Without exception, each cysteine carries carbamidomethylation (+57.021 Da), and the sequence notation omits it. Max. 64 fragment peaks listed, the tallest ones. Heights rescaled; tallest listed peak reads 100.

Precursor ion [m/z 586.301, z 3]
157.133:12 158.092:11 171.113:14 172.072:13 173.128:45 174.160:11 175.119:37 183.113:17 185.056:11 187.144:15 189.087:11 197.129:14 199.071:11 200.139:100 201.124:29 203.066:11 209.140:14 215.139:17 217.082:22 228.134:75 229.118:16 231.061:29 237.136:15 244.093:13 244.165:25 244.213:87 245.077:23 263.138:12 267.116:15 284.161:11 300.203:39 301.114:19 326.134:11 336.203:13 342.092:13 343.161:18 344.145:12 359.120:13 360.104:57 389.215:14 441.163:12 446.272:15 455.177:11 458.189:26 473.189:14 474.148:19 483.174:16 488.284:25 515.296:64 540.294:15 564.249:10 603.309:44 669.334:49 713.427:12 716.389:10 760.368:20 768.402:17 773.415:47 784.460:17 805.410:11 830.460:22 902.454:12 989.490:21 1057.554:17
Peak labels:
- y1, 175.119
- y3, 389.215
- y4, 488.284
- y5, 603.309
- y6, 716.389
- y7, 773.415
- y8, 902.454
- y9, 989.490
- b2, 237.136
- b3, 336.203
- b5, 540.294
- b6, 669.334
- b7, 768.402
- y1-NH3, 158.092
- a2, 209.140
Ranking: {"HVVFGEVSEGLDVVDR": "99%"}
Mods: none; Calculated monoisotopic mass: 1755.8792 Da; Explained intensity: 23%; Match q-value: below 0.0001; Protein: Peptidyl-prolyl cis-trans isomerase (EHI_128100, C4M525); Taxon: Entamoeba histolytica; Residues whose order the peaks leave open: H1-V2, F4-G5, V14-D15

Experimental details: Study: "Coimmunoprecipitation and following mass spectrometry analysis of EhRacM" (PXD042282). Sample species: Entamoeba histolytica HM-1:IMSS. The sample: strain: HM-1:IMSS; material: trophozoites; genotype: HA-EhRacM overexpression; treatment: DSP crosslinking; medium: BIS medium; extract: anti-HA co-immunoprecipitation eluate. Proteolysis was carried out with trypsin. Data were collected on Orbitrap Fusion Lumos.